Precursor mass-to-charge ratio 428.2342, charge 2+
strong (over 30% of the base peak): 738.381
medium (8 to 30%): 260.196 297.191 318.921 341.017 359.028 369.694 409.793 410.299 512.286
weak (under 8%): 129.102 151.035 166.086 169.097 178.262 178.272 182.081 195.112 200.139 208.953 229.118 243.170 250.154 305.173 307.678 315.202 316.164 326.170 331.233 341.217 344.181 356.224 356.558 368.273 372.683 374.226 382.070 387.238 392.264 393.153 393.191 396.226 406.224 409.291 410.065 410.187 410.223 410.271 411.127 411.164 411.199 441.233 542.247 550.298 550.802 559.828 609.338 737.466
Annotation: 229.118 = y2-H2O, 316.164 = internal PFA, 326.170 = y3-H2O, 344.181 = y3, 441.233 = y4, 512.286 = b5, 609.338 = b6, 738.381 = b7
Possible peptides: {"VPFAPPEV": "probable"}
Formula: C42H62N8O11
Protein: Uncharacterized protein FLJ45252 (Q6ZSR9)
Position in protein: 85-92
Measured neutral mass: 854.454 Da

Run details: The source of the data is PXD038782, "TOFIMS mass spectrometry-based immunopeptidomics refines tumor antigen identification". Sampled organism(s): Homo sapiens. Recorded for this sample: extract: HLA ligand immunoaffinity purification; method: Orbitrap Fusion Lumos DDA. Keep in mind that nobody digested this sample with a protease before measuring it. Precursor fragmentation: CID.